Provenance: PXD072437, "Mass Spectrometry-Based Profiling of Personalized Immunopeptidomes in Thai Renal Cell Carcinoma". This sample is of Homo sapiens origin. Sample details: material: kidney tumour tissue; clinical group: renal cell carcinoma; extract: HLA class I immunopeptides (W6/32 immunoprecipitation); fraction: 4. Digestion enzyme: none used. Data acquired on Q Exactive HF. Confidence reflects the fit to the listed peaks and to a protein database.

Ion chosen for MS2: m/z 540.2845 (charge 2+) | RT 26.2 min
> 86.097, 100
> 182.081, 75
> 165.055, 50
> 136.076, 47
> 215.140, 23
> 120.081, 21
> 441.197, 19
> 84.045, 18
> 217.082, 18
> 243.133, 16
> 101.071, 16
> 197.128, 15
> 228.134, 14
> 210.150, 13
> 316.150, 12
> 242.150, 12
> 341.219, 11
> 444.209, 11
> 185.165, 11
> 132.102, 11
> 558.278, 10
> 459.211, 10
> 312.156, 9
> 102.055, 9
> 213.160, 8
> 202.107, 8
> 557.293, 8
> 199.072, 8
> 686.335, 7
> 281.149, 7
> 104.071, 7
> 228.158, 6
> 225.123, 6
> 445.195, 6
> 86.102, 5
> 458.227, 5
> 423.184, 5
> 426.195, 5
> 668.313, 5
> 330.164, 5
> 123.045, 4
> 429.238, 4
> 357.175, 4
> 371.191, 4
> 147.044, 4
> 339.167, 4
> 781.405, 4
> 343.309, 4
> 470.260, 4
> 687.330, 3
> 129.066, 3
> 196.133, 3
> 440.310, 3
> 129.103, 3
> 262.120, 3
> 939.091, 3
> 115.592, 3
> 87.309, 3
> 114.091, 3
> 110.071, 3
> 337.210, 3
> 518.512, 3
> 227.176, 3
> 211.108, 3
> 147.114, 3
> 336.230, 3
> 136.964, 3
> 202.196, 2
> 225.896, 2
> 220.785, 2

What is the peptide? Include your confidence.
EISEVQLVY
How sure: 99%
Alternatives: -

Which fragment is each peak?
- 84.045: imm. E-H2O
- 86.097: imm. L/I
- 101.071: imm. Q
- 102.055: a1
- 136.076: imm. Y
- 182.081: y1
- 185.165: int LV-CO
- 199.072: int SE-H2O
- 213.160: int LV
- 215.140: a2
- 217.082: int SE
- 225.123: b2-H2O
- 228.134: int VQ
- 242.150: int QL
- 243.133: b2
- 281.149: y2
- 312.156: b3-H2O
- 316.150: int SEV
- 330.164: b3
- 339.167: int EVQ-H2O
- 341.219: int VQL
- 357.175: int EVQ
- 429.238: int ISEV
- 441.197: b4-H2O
- 444.209: int SEVQ
- 459.211: b4
- 470.260: int EVQL
- 558.278: b5
- 686.335: b6
- 781.405: b7-H2O

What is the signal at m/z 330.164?
Identity of m/z 330.164: b3 - the first 3 residues (EIS), charge 1+.

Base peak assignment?
At m/z 86.097: imm. L/I, corresponding to the immonium ion of leucine or isoleucine.

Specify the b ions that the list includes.
b2, b3, b4, b5 and b6.